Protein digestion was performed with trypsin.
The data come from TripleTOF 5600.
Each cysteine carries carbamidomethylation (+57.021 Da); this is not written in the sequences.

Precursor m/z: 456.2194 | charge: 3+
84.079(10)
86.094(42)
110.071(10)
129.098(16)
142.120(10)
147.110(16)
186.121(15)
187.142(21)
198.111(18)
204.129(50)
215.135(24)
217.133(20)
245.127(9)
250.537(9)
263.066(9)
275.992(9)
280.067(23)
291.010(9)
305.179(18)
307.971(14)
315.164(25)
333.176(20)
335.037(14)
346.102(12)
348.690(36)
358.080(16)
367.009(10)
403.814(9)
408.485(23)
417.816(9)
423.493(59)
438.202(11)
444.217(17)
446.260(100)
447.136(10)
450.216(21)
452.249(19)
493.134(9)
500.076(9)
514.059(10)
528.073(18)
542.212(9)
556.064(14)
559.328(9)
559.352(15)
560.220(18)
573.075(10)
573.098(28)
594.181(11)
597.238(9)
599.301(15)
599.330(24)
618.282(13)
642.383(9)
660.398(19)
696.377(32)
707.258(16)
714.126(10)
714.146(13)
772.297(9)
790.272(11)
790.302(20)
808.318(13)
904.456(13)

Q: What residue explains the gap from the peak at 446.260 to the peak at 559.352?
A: The peaks are 113.092 apart, matching leucine or isoleucine (L/I) with residue mass 113.084.

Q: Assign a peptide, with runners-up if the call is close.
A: LTDDDM(+15.99)TIIEGK [99%]

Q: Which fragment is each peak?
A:
- 446.260: y4
- 86.094: immonium L/I
- 315.164: y3-H2O
- 215.135: b2
- 187.142: a2
- 450.216: precursor-H2O+++
- 333.176: y3
- 790.302: b7-H2O
- 660.398: y6
- 560.220: b5
- 147.110: y1
- 707.258: b6
- 559.352: y5
- 808.318: b7
- 618.282: y11-H2O++
- 904.456: y8-H2O
- 84.079: immonium K-NH3
- 447.136: internal-TDDD
- 642.383: y6-H2O
- 542.212: b5-H2O

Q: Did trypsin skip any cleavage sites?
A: No missed cleavages.